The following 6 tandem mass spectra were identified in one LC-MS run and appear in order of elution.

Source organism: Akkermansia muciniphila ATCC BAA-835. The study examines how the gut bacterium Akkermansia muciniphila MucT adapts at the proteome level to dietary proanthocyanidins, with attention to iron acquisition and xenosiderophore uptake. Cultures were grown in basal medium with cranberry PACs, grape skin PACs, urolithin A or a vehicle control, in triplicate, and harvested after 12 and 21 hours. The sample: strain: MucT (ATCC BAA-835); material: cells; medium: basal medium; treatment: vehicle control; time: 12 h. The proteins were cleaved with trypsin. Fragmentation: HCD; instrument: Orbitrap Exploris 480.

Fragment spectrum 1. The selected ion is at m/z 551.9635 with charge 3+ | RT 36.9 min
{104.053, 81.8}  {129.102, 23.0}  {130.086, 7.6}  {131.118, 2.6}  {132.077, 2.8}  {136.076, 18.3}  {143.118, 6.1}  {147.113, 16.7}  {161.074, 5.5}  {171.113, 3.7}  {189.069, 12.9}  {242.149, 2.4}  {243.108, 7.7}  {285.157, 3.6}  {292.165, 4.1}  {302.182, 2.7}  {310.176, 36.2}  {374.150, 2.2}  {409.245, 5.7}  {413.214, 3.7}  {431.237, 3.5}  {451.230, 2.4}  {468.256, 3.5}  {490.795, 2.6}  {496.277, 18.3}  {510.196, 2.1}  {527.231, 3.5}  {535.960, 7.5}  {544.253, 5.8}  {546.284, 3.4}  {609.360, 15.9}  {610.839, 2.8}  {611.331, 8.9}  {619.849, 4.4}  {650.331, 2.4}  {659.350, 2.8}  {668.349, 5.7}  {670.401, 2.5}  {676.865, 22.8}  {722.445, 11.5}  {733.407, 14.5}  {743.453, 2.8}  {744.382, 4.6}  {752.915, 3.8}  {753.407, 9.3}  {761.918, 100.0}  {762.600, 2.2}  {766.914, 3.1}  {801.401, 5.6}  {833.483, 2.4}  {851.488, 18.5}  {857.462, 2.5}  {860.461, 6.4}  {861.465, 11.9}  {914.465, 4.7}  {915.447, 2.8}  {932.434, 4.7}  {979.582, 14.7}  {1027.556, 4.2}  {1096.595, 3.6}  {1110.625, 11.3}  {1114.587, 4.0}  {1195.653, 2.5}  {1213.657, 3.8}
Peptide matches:
- MGLNQMKEILSVYK [confident, 99%]
Theoretical neutral mass: 1652.8630 Da | Backbone bonds with an ion: 13 of 13 | Protein match: Uncharacterized protein (Amuc_0513, B2UNY1) | Residues: 157-170 | Species: Akkermansia muciniphila | Neutral mass: 1652.869 Da
Peak assignments:
| m/z | ion |
|---|---|
| 104.053 | immonium M |
| 129.102 | y1-H2O |
| 130.086 | y1-NH3 |
| 136.076 | immonium Y |
| 143.118 | int(GL-CO) |
| 147.113 | y1 |
| 161.074 | a2 |
| 171.113 | int(GL) |
| 189.069 | b2 |
| 243.108 | int(NQ) |
| 285.157 | int(GLN) |
| 292.165 | y2-H2O |
| 310.176 | y2 |
| 374.150 | int(NQM) |
| 409.245 | y3 |
| 413.214 | int(GLNQ) |
| 496.277 | y4 |
| 527.231 | b5-NH3 |
| 544.253 | b5 |
| 546.284 | p-NH3³⁺ |
| 609.360 | y5 |
| 610.839 | y10-H2O²⁺ |
| 611.331 | y10-NH3²⁺ |
| 619.849 | y10²⁺ |
| 668.349 | y11-NH3²⁺ |
| 676.865 | y11²⁺ |
| 722.445 | y6 |
| 733.407 | y12²⁺ |
| 752.915 | y13-H2O²⁺ |
| 753.407 | y13-NH3²⁺ |
| 761.918 | y13²⁺ |
| 833.483 | y7-H2O |
| 851.488 | y7 |
| 932.434 | b8 |
| 979.582 | y8 |
| 1110.625 | y9 |

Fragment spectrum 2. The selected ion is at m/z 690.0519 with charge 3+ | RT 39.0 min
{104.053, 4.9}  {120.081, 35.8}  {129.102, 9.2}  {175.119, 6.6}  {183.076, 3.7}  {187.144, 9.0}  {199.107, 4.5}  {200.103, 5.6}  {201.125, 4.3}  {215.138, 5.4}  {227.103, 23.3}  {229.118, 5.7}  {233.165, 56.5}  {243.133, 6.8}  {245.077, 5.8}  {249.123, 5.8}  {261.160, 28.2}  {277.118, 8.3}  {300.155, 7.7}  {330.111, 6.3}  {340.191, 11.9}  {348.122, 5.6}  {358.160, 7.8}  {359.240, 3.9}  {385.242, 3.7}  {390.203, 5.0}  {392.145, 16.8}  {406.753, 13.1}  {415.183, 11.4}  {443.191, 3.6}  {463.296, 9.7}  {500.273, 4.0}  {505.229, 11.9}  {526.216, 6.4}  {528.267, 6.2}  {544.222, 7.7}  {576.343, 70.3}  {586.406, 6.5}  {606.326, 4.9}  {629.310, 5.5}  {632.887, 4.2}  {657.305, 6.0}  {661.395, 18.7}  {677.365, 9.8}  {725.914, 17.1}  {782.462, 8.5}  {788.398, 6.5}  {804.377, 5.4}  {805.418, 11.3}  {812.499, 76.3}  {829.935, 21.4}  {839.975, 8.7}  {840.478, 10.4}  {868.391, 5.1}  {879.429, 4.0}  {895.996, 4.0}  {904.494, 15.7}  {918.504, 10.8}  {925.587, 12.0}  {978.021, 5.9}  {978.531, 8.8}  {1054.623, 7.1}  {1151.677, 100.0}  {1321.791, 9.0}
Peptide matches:
- IFEDLEGLPEIPEKVALR [confident, 99%]
Theoretical neutral mass: 2067.1252 Da | Backbone bonds with an ion: 14 of 17 | Protein match: Secreted protein (Amuc_1767, B2UMM9) | Residues: 76-93 | Species: Akkermansia muciniphila | Neutral mass: 2067.134 Da
Peak assignments:
| m/z | ion |
|---|---|
| 120.081 | immonium F |
| 175.119 | y1 |
| 199.107 | int(PE-CO) |
| 201.125 | int(DL-CO) |
| 215.138 | int(LE-CO) |
| 227.103 | int(PE) |
| 229.118 | int(DL) |
| 233.165 | a2 |
| 243.133 | int(LE) |
| 245.077 | int(ED) |
| 249.123 | int(FE-CO) |
| 261.160 | b2 |
| 277.118 | int(FE) |
| 300.155 | int(LEG) |
| 358.160 | int(EDL) |
| 359.240 | y3 |
| 390.203 | b3 |
| 392.145 | int(FED) |
| 406.753 | y7²⁺ |
| 415.183 | int(DLEG) |
| 463.296 | y8²⁺ |
| 505.229 | b4 |
| 576.343 | y10²⁺ |
| 586.406 | y5 |
| 632.887 | y11²⁺ |
| 661.395 | y12²⁺ |
| 725.914 | y13²⁺ |
| 782.462 | y14²⁺ |
| 804.377 | b7 |
| 812.499 | y7 |
| 839.975 | y15²⁺ |
| 840.478 | y15²⁺ iso1 |
| 904.494 | y16²⁺ |
| 925.587 | y8 |
| 978.021 | y17²⁺ |
| 978.531 | y17²⁺ iso1 |
| 1054.623 | y9 |
| 1151.677 | y10 |
| 1321.791 | y12 |

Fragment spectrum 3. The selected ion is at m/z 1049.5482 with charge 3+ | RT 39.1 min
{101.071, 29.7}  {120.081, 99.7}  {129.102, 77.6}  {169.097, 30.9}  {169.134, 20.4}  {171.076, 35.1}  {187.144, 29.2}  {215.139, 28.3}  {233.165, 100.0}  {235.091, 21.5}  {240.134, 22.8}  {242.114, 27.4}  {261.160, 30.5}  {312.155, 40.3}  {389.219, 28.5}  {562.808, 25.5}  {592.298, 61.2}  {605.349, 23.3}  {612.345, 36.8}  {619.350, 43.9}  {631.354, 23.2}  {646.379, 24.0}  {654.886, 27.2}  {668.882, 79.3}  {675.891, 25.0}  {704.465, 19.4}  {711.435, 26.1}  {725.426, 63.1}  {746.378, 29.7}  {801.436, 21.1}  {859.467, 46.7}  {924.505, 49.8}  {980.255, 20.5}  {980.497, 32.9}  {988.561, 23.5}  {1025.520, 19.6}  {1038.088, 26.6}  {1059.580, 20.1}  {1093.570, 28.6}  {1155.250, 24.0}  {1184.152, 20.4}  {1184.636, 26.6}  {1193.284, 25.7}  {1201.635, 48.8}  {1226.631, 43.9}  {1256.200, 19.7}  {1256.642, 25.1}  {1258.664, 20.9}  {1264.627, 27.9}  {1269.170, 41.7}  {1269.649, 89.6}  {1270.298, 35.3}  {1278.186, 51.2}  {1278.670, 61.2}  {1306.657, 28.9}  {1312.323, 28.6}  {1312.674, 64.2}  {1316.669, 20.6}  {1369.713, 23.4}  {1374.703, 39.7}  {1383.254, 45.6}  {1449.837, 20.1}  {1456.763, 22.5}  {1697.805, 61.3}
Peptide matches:
- RPENEGKTIVVLLPDTGDRYLSTPLFTD [fairly confident, 90%]
Theoretical neutral mass: 3145.6295 Da | Backbone bonds with an ion: 9 of 27 | Protein match: Cysteine synthase (Amuc_2014, B2UP53) | Residues: 282-309 | Species: Akkermansia muciniphila | Neutral mass: 3145.623 Da
Peak assignments:
| m/z | ion |
|---|---|
| 120.081 | immonium F |
| 235.091 | y2 |
| 562.808 | b10²⁺ |
| 592.298 | y5 |
| 612.345 | b11²⁺ |
| 668.882 | b12²⁺ |
| 725.426 | b13²⁺ |
| 1025.520 | b9 |
| 1184.152 | b21²⁺ |
| 1269.170 | b23-H2O²⁺ |
| 1269.649 | b23-NH3²⁺ |
| 1278.186 | b23²⁺ |
| 1383.254 | b25²⁺ |
| 1449.837 | b13 |
| 1456.763 | b26²⁺ |
| 1697.805 | y15 |

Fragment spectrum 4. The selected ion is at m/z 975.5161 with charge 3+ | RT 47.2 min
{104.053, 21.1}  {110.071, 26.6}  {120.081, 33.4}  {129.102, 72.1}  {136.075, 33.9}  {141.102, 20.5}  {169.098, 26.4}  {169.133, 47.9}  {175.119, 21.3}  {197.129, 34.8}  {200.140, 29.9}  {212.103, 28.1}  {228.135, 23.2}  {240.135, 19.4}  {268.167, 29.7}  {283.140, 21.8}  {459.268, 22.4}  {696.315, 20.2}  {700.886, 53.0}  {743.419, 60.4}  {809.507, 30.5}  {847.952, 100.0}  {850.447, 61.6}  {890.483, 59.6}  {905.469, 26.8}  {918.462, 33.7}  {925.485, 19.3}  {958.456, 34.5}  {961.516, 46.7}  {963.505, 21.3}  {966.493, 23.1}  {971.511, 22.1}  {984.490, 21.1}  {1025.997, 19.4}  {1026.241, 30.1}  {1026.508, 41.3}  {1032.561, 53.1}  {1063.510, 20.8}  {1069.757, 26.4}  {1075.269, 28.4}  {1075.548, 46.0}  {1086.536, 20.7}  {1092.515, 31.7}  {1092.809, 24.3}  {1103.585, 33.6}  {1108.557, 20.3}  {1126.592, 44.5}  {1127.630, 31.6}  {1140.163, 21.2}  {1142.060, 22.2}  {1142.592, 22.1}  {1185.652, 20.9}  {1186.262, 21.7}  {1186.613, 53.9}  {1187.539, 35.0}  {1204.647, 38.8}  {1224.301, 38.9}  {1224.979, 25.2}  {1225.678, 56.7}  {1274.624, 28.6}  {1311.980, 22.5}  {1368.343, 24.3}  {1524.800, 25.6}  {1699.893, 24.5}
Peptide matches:
- MRVLPLVMGEVPSDPVEILGMKFPNR [fairly confident, 90%]
Theoretical neutral mass: 2923.5486 Da | Backbone bonds with an ion: 7 of 25 | Protein match: Dihydroorotate dehydrogenase (quinone) (pyrD, B2UNA2) | Residues: 35-60 | Species: Akkermansia muciniphila | Neutral mass: 2923.526 Da
Peak assignments:
| m/z | ion |
|---|---|
| 104.053 | immonium M |
| 120.081 | immonium F |
| 175.119 | y1 |
| 700.886 | y12²⁺ |
| 809.507 | b7 |
| 850.447 | y15²⁺ |
| 925.485 | b17²⁺ |
| 984.490 | y18-NH3²⁺ |
| 1126.592 | b10 |
| 1204.647 | y10 |
| 1225.678 | b11 |
| 1524.800 | b14 |
| 1699.893 | y15 |
Probably co-isolated: DWTHGVYVGATMGSEMTAAAFGNIGQVR, 3+, precursor 976.13. Ions: y4 459.268, b6 696.315, y7 743.419, y8 890.483, y9 961.516, y10 1032.561

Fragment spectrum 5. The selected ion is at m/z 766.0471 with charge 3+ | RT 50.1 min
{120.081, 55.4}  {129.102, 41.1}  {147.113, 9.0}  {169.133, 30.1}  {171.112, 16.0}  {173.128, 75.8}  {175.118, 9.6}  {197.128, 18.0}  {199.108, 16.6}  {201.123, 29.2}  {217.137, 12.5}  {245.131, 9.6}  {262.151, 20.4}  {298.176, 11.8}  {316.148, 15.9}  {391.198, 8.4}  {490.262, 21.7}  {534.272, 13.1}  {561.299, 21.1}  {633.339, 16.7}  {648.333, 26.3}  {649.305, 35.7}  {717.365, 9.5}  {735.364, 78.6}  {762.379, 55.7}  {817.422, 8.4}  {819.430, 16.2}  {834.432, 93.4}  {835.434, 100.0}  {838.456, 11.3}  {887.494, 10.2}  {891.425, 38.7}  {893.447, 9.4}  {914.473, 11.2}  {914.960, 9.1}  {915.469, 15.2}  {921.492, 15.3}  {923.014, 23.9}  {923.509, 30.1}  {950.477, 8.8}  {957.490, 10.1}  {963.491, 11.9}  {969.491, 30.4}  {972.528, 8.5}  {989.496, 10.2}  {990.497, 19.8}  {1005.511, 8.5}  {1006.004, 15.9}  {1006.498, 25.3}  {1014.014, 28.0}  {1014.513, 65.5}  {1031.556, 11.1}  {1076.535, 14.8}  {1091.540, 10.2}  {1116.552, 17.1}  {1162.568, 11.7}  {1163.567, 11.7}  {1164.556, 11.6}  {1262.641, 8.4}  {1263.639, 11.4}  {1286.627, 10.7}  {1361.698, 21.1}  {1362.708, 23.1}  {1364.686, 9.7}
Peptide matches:
- NANSDFFPITISNILSNDGTR [fairly confident, 90%]
Theoretical neutral mass: 2295.1131 Da | Backbone bonds with an ion: 5 of 20 | Neutral mass: 2295.119 Da
Peak assignments:
| m/z | ion |
|---|---|
| 120.081 | immonium F |
| 175.118 | y1 |
| 316.148 | y6-H2O²⁺ |
| 762.379 | y7 |
| 989.496 | y9 |
| 990.497 | y18-NH3²⁺ |
| 1076.535 | y10 |
| 1091.540 | y20²⁺ |
Probably co-isolated: SLDAYLRMPDVVKFFENPVVSSAVESR, 4+, precursor 764.65. Ions: b2 201.123, y2 262.151, y4 490.262, y5 561.299, y6 648.333, y7 735.364, b7 819.430, y8 834.432, b8 950.477

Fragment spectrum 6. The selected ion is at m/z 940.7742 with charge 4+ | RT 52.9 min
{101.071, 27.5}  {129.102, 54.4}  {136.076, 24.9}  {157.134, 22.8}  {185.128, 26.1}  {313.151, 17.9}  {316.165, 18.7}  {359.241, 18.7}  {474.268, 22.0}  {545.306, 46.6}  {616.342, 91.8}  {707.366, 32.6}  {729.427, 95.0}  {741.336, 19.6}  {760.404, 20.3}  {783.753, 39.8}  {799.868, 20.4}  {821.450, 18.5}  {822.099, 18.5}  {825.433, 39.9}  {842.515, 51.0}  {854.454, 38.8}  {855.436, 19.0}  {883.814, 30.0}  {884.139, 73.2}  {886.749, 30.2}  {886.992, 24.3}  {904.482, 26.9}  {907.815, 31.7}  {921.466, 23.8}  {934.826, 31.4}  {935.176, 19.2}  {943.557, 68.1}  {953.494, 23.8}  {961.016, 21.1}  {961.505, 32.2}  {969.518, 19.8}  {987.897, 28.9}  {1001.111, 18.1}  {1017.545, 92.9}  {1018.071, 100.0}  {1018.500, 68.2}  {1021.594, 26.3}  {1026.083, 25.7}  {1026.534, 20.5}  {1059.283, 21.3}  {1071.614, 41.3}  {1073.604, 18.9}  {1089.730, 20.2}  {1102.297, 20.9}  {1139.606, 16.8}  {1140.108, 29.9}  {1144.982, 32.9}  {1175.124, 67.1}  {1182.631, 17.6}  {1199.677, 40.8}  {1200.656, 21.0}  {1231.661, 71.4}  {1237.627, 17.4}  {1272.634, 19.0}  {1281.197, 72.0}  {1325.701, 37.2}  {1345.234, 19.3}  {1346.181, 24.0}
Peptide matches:
- TKDGKKQEVQDGWIGHIIPFALVQQTLLAADLAR [fairly confident, 90%]
Theoretical neutral mass: 3759.0472 Da | Backbone bonds with an ion: 13 of 33 | Protein match: site-specific DNA-methyltransferase (adenine-specific) (Amuc_1915, B2UNL2) | Residues: 633-666 | Species: Akkermansia muciniphila | Neutral mass: 3759.068 Da
Peak assignments:
| m/z | ion |
|---|---|
| 101.071 | immonium Q |
| 157.134 | int(AL-CO) |
| 185.128 | int(AL) |
| 316.165 | int(PFA) |
| 359.241 | y3 |
| 474.268 | y4 |
| 545.306 | y5 |
| 616.342 | y6 |
| 729.427 | y7 |
| 783.753 | b21³⁺ |
| 821.450 | b22³⁺ |
| 842.515 | y8 |
| 943.557 | y9 |
| 1017.545 | b18²⁺ |
| 1071.614 | y10 |
| 1139.606 | b20²⁺ |
| 1140.108 | b20²⁺ iso1 |
| 1175.124 | b21²⁺ |
| 1199.677 | y11 |
| 1231.661 | b22²⁺ |
| 1281.197 | b23²⁺ |
| 1345.234 | b24²⁺ |